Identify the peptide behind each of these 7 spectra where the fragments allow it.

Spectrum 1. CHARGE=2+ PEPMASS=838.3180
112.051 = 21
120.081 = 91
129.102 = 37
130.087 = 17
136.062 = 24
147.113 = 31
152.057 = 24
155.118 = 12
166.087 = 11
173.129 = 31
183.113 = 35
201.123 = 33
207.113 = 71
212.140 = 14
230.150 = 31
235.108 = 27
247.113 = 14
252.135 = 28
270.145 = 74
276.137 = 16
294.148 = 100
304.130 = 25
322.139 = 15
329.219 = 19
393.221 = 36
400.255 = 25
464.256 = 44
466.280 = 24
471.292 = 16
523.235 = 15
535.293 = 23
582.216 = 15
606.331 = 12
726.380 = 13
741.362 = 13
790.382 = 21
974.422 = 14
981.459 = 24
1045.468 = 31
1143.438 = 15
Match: LSSFAS[+79.9663]DDS[+79.9663]AAAVM[+15.9949]K (95%)
Fragment annotation: 294.148 = y2, 120.081 = imm. F, 270.145 = b3-H2O, 207.113 = SF-CO internal, 464.256 = y4, 129.102 = y1-H2O, 393.221 = y3, 183.113 = b2-H2O, 201.123 = b2, 230.150 = y2-CH4SO, 173.129 = a2, 147.113 = y1, 235.108 = SF internal, 304.130 = SSF-H2O internal, 400.255 = y4-CH4SO, 535.293 = y5, 790.382 = y8-H3PO4, 329.219 = y3-CH4SO, 130.087 = y1-NH3, 471.292 = y5-CH4SO, 276.137 = y2-H2O, 322.139 = SSF internal, 1143.438 = y11-H3PO4, 247.113 = VM[+15.9949] internal, 606.331 = y6

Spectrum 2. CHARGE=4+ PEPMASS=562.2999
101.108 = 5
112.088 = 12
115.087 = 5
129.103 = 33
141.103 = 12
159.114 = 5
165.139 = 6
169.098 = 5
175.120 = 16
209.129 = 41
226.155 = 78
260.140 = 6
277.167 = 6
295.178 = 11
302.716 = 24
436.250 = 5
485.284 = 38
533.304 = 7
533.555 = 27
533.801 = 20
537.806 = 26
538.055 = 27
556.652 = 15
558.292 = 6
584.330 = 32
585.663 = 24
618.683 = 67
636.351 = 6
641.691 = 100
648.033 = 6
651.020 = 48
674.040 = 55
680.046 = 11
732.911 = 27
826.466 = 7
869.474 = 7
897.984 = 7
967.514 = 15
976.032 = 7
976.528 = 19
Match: KPS[+79.9663]VSSVGTRPSIGATRPVGGR (30%); alternatively KPSVSS[+79.9663]VGTRPSIGATRPVGGR (30%); alternatively KPSVS[+79.9663]SVGTRPSIGATRPVGGR (20%); alternatively KPSVSSVGT[+79.9663]RPSIGATRPVGGR (5%)
These differ only in where the modification sits.
Fragment annotation for the first candidate: 226.155 = b2, 618.683 = y19^3, 209.129 = b2-NH3, 485.284 = y5, 584.330 = y12^2, 732.911 = y15-NH3^2, 538.055 = parent-H3PO4^4 13C, 537.806 = parent-H3PO4^4, 585.663 = y18^3, 175.120 = y1, 556.652 = y17^3, 112.088 = imm. R-NH3, 295.178 = b3-H3PO4, 869.474 = y18-NH3^2, 101.108 = a1

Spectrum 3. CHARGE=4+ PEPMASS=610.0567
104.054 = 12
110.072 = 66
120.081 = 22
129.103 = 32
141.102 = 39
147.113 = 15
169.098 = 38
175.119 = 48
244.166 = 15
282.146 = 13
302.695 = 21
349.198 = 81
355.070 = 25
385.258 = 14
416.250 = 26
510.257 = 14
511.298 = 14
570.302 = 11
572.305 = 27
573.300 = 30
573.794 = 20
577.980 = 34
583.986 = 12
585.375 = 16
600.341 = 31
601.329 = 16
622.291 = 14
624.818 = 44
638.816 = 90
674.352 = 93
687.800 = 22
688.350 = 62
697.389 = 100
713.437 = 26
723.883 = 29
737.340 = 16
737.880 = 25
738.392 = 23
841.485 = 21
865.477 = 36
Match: AGSRERPS[+79.9663]PPAGMVVPAPPSPATK (80%); alternatively AGS[+79.9663]RERPSPPAGMVVPAPPSPATK (10%)
These differ only in where the modification sits.
Fragment annotation for the first candidate: 697.389 = y7, 638.816 = b13-H3PO4^2, 349.198 = y7^2, 688.350 = b14-H3PO4^2, 141.102 = PA-CO internal, 169.098 = PA internal, 865.477 = y9, 129.103 = y1-H2O, 600.341 = y6, 573.300 = b12-H3PO4^2, 416.250 = y4, 737.880 = b15-H3PO4^2, 687.800 = b13^2, 737.340 = b14^2, 147.113 = y1, 622.291 = b12^2, 282.146 = PPS internal, 104.054 = imm. M

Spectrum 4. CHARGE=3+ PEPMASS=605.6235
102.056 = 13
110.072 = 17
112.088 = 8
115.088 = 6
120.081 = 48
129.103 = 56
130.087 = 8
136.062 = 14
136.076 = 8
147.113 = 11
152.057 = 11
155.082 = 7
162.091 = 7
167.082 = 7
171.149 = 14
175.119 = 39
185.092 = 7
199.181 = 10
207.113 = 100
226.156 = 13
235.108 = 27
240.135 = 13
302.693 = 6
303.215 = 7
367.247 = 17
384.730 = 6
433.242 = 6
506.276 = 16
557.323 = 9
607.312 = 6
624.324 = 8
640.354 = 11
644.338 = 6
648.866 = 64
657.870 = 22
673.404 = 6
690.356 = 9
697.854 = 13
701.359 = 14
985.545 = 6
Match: SFADPGVRMT[+79.9663]ANVITR (55%)
Fragment annotation: 207.113 = a2, 648.866 = y12-H3PO4^2, 120.081 = imm. F, 175.119 = y1, 235.108 = b2, 697.854 = y12^2, 112.088 = imm. R-NH3, 155.082 = PG internal, 673.404 = y6

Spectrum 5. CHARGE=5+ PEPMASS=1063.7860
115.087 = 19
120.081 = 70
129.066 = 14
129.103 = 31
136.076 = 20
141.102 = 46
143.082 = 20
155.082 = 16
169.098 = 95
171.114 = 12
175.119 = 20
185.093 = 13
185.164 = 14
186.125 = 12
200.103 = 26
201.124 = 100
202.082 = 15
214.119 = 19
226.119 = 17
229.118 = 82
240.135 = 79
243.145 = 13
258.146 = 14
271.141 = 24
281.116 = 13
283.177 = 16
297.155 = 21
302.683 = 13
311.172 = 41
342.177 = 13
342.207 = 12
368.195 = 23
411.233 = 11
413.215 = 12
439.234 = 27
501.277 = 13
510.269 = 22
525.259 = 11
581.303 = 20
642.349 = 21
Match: not identified

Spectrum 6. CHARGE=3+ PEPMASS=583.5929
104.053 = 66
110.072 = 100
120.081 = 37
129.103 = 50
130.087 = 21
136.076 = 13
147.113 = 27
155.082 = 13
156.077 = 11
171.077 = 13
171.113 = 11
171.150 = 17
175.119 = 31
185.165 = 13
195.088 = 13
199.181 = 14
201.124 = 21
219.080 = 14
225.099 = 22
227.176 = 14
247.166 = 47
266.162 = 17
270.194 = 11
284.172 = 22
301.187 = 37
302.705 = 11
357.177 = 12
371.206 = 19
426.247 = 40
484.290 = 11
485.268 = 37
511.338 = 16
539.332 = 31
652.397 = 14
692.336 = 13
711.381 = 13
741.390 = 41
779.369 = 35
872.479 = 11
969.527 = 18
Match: unassigned

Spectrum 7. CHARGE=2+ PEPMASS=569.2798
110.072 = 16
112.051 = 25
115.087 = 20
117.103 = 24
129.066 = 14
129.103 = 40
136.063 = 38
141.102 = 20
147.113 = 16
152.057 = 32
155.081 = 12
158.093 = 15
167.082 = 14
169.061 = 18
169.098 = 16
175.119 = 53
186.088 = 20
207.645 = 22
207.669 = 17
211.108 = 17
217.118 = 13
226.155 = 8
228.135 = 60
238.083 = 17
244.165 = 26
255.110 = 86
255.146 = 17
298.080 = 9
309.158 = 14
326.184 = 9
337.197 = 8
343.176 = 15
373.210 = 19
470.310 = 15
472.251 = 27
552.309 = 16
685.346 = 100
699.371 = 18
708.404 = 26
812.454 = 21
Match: not identified

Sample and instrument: Sample origin: Neurospora crassa. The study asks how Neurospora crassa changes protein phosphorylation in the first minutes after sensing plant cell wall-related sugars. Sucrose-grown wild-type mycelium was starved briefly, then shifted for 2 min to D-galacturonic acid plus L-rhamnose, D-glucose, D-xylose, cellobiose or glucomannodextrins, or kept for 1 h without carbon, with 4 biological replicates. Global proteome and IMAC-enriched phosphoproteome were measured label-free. Digestion of the proteins employed trypsin. Acquisition was done on Q Exactive.